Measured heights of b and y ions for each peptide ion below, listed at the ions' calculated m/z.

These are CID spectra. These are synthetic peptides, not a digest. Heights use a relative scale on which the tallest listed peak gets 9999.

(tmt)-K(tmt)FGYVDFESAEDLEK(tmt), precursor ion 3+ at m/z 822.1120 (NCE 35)
mz:294.22 int:100 "b1²⁺"
mz:367.75 int:300 "b2²⁺"
mz:376.28 int:2300 "y1"
mz:396.26 int:400 "b3²⁺"
mz:477.79 int:1300 "b4²⁺"
mz:505.32 int:2900 "y2"
mz:527.33 int:800 "b5²⁺"
mz:584.84 int:8998 "b6²⁺"
mz:587.43 int:300 "b1"
mz:618.40 int:3798 "y3"
mz:658.38 int:1999 "b7²⁺"
mz:722.90 int:7402 "b8²⁺"
mz:733.43 int:3798 "y4"
mz:734.50 int:1400 "b2"
mz:766.41 int:2300 "b9²⁺"
mz:791.52 int:200 "b3"
mz:801.93 int:3601 "b10²⁺"
mz:862.47 int:3000 "y5"
mz:866.45 int:4899 "b11²⁺"
mz:923.97 int:9999 "b12²⁺"
mz:933.51 int:1899 "y6"
mz:939.45 int:100 "y14²⁺"
mz:954.58 int:300 "b4"
mz:980.51 int:3401 "b13²⁺"
mz:1020.54 int:2900 "y7"
mz:1045.03 int:3501 "b14²⁺"
mz:1053.65 int:800 "b5"
mz:1149.58 int:900 "y8"
mz:1168.68 int:700 "b6"
mz:1296.65 int:2800 "y9"
mz:1315.75 int:200 "b7"
mz:1411.68 int:600 "y10"
mz:1444.79 int:400 "b8"
mz:1510.75 int:200 "y11"

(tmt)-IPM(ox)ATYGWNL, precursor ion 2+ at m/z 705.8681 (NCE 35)
mz:246.14 int:2885 "y2"
mz:343.25 int:9229 "b1"
mz:432.22 int:961 "y3"
mz:440.31 int:385 "b2"
mz:489.25 int:2692 "y4"
mz:587.34 int:2500 "b3"
mz:652.31 int:4422 "y5"
mz:658.38 int:3270 "b4"
mz:753.36 int:961 "y6"
mz:759.43 int:5962 "b5"
mz:824.39 int:961 "y7"
mz:922.49 int:9802 "b6"
mz:979.51 int:7497 "b7"
mz:1068.48 int:8267 "y9"
mz:1165.59 int:9999 "b8"
mz:1279.63 int:385 "b9"

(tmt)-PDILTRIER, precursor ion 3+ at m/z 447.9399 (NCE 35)
mz:175.12 int:3501 "y1"
mz:287.18 int:400 "y4²⁺"
mz:304.16 int:600 "y2"
mz:337.70 int:700 "y5²⁺"
mz:394.24 int:900 "y6²⁺"
mz:417.25 int:1899 "y3"
mz:450.78 int:600 "y7²⁺"
mz:463.29 int:1600 "b6²⁺"
mz:508.30 int:300 "y8²⁺"
mz:519.83 int:600 "b7²⁺"
mz:555.33 int:3798 "b3"
mz:573.35 int:200 "y4"
mz:584.35 int:9999 "b8²⁺"
mz:668.42 int:1000 "b4"
mz:674.39 int:300 "y5"
mz:769.47 int:200 "b5"
mz:787.48 int:100 "y6"

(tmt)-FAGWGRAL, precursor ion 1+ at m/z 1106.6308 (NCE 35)
mz:377.24 int:1300 "b1"
mz:416.26 int:300 "y4"
mz:448.28 int:2199 "b2"
mz:505.30 int:2400 "b3"
mz:602.34 int:500 "y5"
mz:659.36 int:1000 "y6"
mz:691.38 int:3701 "b4"
mz:730.40 int:1200 "y7"
mz:748.40 int:2300 "b5"
mz:904.50 int:9999 "b6"
mz:975.54 int:4499 "b7"

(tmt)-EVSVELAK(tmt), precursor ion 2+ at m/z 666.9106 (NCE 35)
mz:359.21 int:7900 "b1"
mz:376.28 int:4599 "y1"
mz:447.31 int:5497 "y2"
mz:458.28 int:5200 "b2"
mz:545.31 int:4499 "b3"
mz:560.40 int:7201 "y3"
mz:644.38 int:4499 "b4"
mz:689.44 int:7001 "y4"
mz:773.42 int:8700 "b5"
mz:788.51 int:3401 "y5"
mz:875.54 int:9999 "y6"
mz:886.51 int:5400 "b6"
mz:957.55 int:4199 "b7"
mz:974.61 int:7900 "y7"

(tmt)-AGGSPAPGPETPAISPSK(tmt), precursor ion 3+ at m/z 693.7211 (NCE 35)
mz:280.68 int:500 "y3²⁺"
mz:301.21 int:100 "b1"
mz:324.20 int:200 "y4²⁺"
mz:376.28 int:900 "y1"
mz:380.74 int:400 "y5²⁺"
mz:463.31 int:600 "y2"
mz:464.79 int:3601 "y7²⁺"
mz:502.28 int:500 "b4"
mz:515.31 int:600 "y8²⁺"
mz:560.36 int:9799 "y3"
mz:579.83 int:200 "y9²⁺"
mz:599.34 int:100 "b5"
mz:628.36 int:700 "y10²⁺"
mz:647.39 int:8300 "y4"
mz:656.87 int:600 "y11²⁺"
mz:670.37 int:9999 "b6"
mz:705.40 int:4399 "y12²⁺"
mz:740.91 int:100 "y13²⁺"
mz:760.48 int:9101 "y5"
mz:767.42 int:200 "b7"
mz:789.44 int:300 "y14²⁺"
mz:824.45 int:1100 "b8"
mz:831.51 int:500 "y6"
mz:832.96 int:300 "y15²⁺"
mz:861.47 int:300 "y16²⁺"
mz:921.50 int:200 "b9"
mz:928.57 int:3401 "y7"
mz:1029.61 int:200 "y8"
mz:1050.54 int:700 "b10"
mz:1151.59 int:2600 "b11"
mz:1319.68 int:300 "b13"
mz:1432.76 int:100 "b14"

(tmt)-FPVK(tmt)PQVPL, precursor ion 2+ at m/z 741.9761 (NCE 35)
mz:229.15 int:100 "y2"
mz:377.24 int:1400 "b1"
mz:465.81 int:700 "b4²⁺"
mz:553.33 int:300 "y5"
mz:553.86 int:400 "y8²⁺"
mz:573.36 int:200 "b3"
mz:578.37 int:3601 "b6²⁺"
mz:627.90 int:9999 "b7²⁺"
mz:676.43 int:200 "b8²⁺"
mz:910.59 int:200 "y6"
mz:930.62 int:900 "b4"
mz:1106.71 int:2199 "y8"
mz:1155.73 int:100 "b6"
mz:1254.80 int:500 "b7"

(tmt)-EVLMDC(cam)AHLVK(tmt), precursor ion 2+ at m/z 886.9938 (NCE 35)
mz:359.21 int:2600 "b1"
mz:376.28 int:5497 "y1"
mz:458.28 int:2900 "b2"
mz:475.34 int:4199 "y2"
mz:478.78 int:200 "y6²⁺"
mz:571.37 int:3999 "b3"
mz:588.43 int:3798 "y3"
mz:593.28 int:1400 "b8²⁺"
mz:601.81 int:200 "y8²⁺"
mz:649.83 int:1300 "b9²⁺"
mz:658.36 int:400 "y9²⁺"
mz:699.36 int:900 "b10²⁺"
mz:702.41 int:2500 "b4"
mz:707.89 int:1400 "y10²⁺"
mz:725.49 int:3401 "y4"
mz:796.52 int:1500 "y5"
mz:817.43 int:9999 "b5"
mz:956.55 int:8300 "y6"
mz:977.46 int:1600 "b6"
mz:1048.50 int:3300 "b7"
mz:1071.58 int:3401 "y7"
mz:1185.56 int:4099 "b8"
mz:1202.62 int:3401 "y8"
mz:1298.64 int:3401 "b9"
mz:1315.71 int:3401 "y9"
mz:1397.71 int:5200 "b10"
mz:1414.77 int:1800 "y10"

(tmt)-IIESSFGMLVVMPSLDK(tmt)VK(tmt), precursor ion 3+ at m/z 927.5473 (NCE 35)
mz:343.25 int:690 "b1"
mz:376.28 int:3276 "y1"
mz:416.80 int:2759 "y3²⁺"
mz:456.34 int:1034 "b2"
mz:474.32 int:862 "y4²⁺"
mz:475.34 int:345 "y2"
mz:585.38 int:1551 "b3"
mz:622.90 int:1723 "y7²⁺"
mz:672.41 int:690 "b4"
mz:688.42 int:3447 "y8²⁺"
mz:737.96 int:1723 "y9²⁺"
mz:759.45 int:1034 "b5"
mz:787.49 int:2069 "y10²⁺"
mz:832.60 int:4138 "y3"
mz:844.03 int:1207 "y11²⁺"
mz:906.51 int:6552 "b6"
mz:909.55 int:9999 "y12²⁺"
mz:938.06 int:345 "y13²⁺"
mz:947.63 int:1034 "y4"
mz:963.53 int:2413 "b7"
mz:1011.60 int:862 "y14²⁺"
mz:1055.11 int:1551 "y15²⁺"
mz:1060.71 int:690 "y5"
mz:1094.58 int:2585 "b8"
mz:1098.63 int:1723 "y16²⁺"
mz:1147.75 int:690 "y6"
mz:1153.65 int:1034 "b17²⁺"
mz:1163.15 int:862 "y17²⁺"
mz:1203.18 int:1207 "b18²⁺"
mz:1207.66 int:1379 "b9"
mz:1219.69 int:1379 "y18²⁺"
mz:1244.80 int:6035 "y7"
mz:1306.73 int:862 "b10"
mz:1375.84 int:2413 "y8"
mz:1405.80 int:1034 "b11"
mz:1474.91 int:1897 "y9"
mz:1536.84 int:517 "b12"
mz:1573.98 int:345 "y10"

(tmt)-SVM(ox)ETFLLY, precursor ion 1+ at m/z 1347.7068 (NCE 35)
mz:416.27 int:200 "b2"
mz:563.31 int:100 "b3"
mz:692.35 int:500 "b4"
mz:793.40 int:900 "b5"
mz:940.46 int:2300 "b6"
mz:1053.55 int:6098 "b7"
mz:1166.63 int:9999 "b8"

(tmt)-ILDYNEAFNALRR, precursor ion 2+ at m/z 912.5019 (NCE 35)
mz:331.22 int:100 "y2"
mz:343.25 int:800 "b1"
mz:456.34 int:1100 "b2"
mz:515.34 int:200 "y4"
mz:571.37 int:9999 "b3"
mz:627.32 int:3701 "y10²⁺"
mz:629.38 int:400 "y5"
mz:684.84 int:700 "y11²⁺"
mz:734.43 int:200 "b4"
mz:741.38 int:400 "y12²⁺"
mz:776.45 int:200 "y6"
mz:825.45 int:2199 "b12²⁺"
mz:847.49 int:1700 "y7"
mz:848.47 int:2600 "b5"
mz:976.53 int:400 "y8"
mz:977.51 int:1500 "b6"
mz:1048.55 int:300 "b7"
mz:1090.58 int:200 "y9"
mz:1195.62 int:400 "b8"
mz:1253.64 int:6000 "y10"
mz:1309.66 int:400 "b9"
mz:1368.67 int:300 "y11"
mz:1380.70 int:300 "b10"
mz:1481.75 int:400 "y12"
mz:1493.78 int:400 "b11"
mz:1649.88 int:3501 "b12"

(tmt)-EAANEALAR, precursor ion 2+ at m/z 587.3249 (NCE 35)
mz:175.12 int:800 "y1"
mz:246.16 int:200 "y2"
mz:359.21 int:2600 "b1"
mz:372.70 int:2300 "y7²⁺"
mz:408.22 int:1000 "y8²⁺"
mz:430.28 int:7201 "y4"
mz:501.29 int:1600 "b3"
mz:559.32 int:900 "y5"
mz:615.33 int:2199 "b4"
mz:673.36 int:900 "y6"
mz:744.40 int:7900 "y7"
mz:815.41 int:9999 "b6"
mz:928.49 int:3601 "b7"
mz:999.53 int:2800 "b8"

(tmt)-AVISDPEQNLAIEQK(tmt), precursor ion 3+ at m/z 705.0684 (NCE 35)
mz:301.21 int:426 "b1"
mz:376.28 int:3618 "y1"
mz:400.28 int:426 "b2"
mz:465.79 int:426 "y6²⁺"
mz:504.33 int:4254 "y2"
mz:513.36 int:851 "b3"
mz:522.82 int:213 "y7²⁺"
mz:586.85 int:851 "y8²⁺"
mz:600.39 int:426 "b4"
mz:633.38 int:9999 "y3"
mz:651.37 int:638 "y9²⁺"
mz:715.42 int:2340 "b5"
mz:746.46 int:5745 "y4"
mz:800.92 int:426 "y12²⁺"
mz:817.50 int:4680 "y5"
mz:857.46 int:426 "y13²⁺"
mz:930.58 int:638 "y6"
mz:941.51 int:851 "b7"
mz:1069.57 int:638 "b8"
mz:1183.62 int:426 "b9"
mz:1296.70 int:638 "b10"
mz:1367.74 int:638 "b11"

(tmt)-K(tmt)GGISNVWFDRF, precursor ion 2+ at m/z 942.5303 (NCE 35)
mz:322.19 int:3142 "y2"
mz:437.21 int:428 "y3"
mz:508.32 int:2285 "b6²⁺"
mz:557.85 int:2571 "b7²⁺"
mz:584.28 int:571 "y4"
mz:587.43 int:3000 "b1"
mz:592.30 int:143 "y9²⁺"
mz:644.45 int:714 "b2"
mz:649.32 int:286 "y11²⁺"
mz:650.89 int:1285 "b8²⁺"
mz:701.47 int:1000 "b3"
mz:724.43 int:1571 "b9²⁺"
mz:770.36 int:1857 "y5"
mz:781.94 int:2856 "b10²⁺"
mz:814.56 int:1428 "b4"
mz:859.99 int:8998 "b11²⁺"
mz:869.43 int:9999 "y6"
mz:901.59 int:1571 "b5"
mz:983.47 int:428 "y7"
mz:1015.63 int:2428 "b6"
mz:1070.51 int:1571 "y8"
mz:1114.70 int:2571 "b7"
mz:1183.59 int:428 "y9"
mz:1240.61 int:857 "y10"
mz:1297.63 int:4284 "y11"
mz:1300.78 int:1142 "b8"
mz:1447.85 int:571 "b9"
mz:1562.87 int:7284 "b10"